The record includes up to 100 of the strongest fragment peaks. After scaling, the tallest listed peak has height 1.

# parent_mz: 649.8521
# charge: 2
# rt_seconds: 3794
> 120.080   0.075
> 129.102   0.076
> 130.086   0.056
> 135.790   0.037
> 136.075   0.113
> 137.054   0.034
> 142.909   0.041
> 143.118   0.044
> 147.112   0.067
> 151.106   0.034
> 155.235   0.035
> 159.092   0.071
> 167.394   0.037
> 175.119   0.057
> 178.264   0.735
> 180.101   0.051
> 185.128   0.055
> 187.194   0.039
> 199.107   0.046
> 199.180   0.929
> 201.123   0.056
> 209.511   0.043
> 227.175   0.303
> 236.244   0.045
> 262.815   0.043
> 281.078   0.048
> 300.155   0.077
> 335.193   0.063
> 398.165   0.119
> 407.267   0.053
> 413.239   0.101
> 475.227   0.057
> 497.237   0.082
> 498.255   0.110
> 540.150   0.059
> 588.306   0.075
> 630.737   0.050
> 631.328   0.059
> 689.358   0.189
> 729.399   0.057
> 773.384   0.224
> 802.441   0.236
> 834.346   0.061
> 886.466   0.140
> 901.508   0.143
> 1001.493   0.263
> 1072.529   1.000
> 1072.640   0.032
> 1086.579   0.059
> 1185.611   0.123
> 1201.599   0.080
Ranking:
* IIADIFQYTSK (confidence 99%)
Mods: none; Precursor error: -1.7 ppm; Share of listed intensity explained: 56%; Backbone bonds with an ion: 8 of 10; Neutral mass: 1297.690 Da; Order taken from the database: F6-Q7, T9-S10
Peak annotations:
y9: 1072.529
a2: 199.180
b2: 227.175
y8: 1001.493
y6: 773.384
y7: 886.466
y10: 1185.611
imm Y: 136.075
y4: 498.255
b4: 413.239
internal-IAD: 300.155
y1-H2O: 129.102
imm F: 120.080
y1: 147.112
y3: 335.193
y1-NH3: 130.086
internal-IA: 185.128

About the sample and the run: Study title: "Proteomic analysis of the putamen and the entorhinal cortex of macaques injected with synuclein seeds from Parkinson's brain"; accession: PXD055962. Sample details: organism: Papio (baboon). The proteins had been digested by trypsin. The spectra come from Orbitrap Fusion Lumos, and fragmentation was by HCD.